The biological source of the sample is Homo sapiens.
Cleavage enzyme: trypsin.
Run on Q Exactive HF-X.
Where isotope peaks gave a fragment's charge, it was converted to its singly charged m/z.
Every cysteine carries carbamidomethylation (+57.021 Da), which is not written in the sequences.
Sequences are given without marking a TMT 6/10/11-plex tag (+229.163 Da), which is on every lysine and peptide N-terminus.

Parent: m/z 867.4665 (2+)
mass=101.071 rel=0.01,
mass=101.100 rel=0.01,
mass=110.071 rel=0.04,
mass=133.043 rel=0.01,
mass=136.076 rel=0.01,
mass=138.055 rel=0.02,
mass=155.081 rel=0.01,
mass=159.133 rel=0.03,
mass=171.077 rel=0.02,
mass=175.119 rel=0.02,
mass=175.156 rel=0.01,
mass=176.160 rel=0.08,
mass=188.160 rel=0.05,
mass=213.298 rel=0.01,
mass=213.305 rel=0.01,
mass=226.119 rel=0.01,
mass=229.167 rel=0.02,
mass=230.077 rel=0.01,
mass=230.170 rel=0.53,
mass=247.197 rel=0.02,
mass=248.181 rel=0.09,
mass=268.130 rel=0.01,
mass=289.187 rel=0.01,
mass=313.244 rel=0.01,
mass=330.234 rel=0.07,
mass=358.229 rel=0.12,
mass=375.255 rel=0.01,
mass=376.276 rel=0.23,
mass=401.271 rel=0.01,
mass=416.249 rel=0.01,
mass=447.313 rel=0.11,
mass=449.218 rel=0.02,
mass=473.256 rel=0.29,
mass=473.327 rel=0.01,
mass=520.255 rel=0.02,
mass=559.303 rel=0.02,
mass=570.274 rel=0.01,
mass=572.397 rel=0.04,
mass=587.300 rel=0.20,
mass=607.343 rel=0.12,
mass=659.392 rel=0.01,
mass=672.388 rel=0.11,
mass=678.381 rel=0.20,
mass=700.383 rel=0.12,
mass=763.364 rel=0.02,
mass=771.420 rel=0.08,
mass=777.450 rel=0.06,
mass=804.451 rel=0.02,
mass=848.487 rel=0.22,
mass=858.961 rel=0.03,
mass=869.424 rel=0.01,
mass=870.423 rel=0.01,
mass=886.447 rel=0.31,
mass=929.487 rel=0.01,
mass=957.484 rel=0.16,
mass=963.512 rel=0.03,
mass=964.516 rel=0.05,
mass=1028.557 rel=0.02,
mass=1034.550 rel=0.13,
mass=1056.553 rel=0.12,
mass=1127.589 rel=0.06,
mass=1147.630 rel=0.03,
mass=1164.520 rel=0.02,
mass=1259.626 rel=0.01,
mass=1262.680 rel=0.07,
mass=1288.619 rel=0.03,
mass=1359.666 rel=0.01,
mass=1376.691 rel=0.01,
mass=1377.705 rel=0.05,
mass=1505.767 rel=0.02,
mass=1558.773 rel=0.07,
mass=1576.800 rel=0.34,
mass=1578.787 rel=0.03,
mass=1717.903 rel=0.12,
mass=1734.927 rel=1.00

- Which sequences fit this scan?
  QDNIADAVACAK (almost certain, 99%)

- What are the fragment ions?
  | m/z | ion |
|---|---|
| 101.07 | Q immonium |
| 133.04 | C(cam) immonium |
| 230.08 | internal DN |
| 230.17 | tag ion |
| 330.23 | a1 |
| 358.23 | b1 |
| 376.28 | y1 |
| 447.31 | y2 |
| 473.26 | b2 |
| 559.30 | a3 |
| 570.27 | b3-NH3 |
| 587.30 | b3 |
| 607.34 | y3 |
| 672.39 | a4 |
| 678.38 | y4 |
| 700.38 | b4 |
| 771.42 | b5 |
| 777.45 | y5 |
| 848.49 | y6 |
| 858.96 | precursor-NH3^2+ |
| 869.42 | b6-NH3 |
| 870.42 | b6-NH3 iso1 |
| 886.45 | b6 |
| 929.49 | a7 |
| 957.48 | b7 |
| 963.51 | y7 |
| 1028.56 | a8 |
| 1034.55 | y8 |
| 1056.55 | b8 |
| 1127.59 | b9 |
| 1147.63 | y9 |
| 1359.67 | y11-NH3 |